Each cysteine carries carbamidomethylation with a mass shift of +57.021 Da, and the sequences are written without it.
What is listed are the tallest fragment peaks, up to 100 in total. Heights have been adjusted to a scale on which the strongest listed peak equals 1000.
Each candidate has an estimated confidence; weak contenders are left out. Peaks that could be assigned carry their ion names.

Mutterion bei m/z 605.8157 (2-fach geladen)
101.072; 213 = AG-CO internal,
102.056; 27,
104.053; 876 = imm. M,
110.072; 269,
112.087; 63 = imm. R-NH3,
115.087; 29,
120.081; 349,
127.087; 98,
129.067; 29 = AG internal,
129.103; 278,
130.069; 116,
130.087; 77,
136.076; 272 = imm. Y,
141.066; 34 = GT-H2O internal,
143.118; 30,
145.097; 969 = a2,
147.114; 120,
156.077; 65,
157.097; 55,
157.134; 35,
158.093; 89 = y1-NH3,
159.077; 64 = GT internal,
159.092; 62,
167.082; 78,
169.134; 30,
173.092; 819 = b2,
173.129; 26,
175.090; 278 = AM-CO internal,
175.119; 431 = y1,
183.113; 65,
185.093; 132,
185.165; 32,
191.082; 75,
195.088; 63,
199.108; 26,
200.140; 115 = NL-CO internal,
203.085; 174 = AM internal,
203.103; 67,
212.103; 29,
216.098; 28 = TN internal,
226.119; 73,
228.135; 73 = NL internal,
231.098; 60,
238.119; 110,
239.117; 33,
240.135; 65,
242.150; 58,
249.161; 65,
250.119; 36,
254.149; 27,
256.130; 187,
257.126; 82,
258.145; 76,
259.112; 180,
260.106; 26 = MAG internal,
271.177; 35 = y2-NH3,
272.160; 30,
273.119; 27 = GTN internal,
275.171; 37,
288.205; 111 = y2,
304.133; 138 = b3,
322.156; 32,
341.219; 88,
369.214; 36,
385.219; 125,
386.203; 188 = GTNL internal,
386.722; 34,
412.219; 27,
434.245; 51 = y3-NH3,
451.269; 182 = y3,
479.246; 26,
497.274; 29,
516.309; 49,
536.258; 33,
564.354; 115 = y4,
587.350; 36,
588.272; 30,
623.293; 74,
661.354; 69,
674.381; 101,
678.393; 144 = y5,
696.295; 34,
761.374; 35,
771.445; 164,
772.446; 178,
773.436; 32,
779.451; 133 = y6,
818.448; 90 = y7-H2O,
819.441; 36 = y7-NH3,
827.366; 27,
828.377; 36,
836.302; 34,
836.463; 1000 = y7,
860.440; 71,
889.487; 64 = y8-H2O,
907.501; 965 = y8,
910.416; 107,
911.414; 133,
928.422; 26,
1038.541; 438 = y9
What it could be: {"TAMAGTNLYIR": "near certain"}
Calculated mass: 1209.6176 Da; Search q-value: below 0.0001; Taxon: Neurospora crassa; Residues the ladder does not order: T1-A2

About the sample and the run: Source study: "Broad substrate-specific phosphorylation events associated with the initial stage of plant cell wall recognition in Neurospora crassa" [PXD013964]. In terms of species, the sample is from Neurospora crassa. Protease: trypsin. The instrument in this experiment was Q Exactive.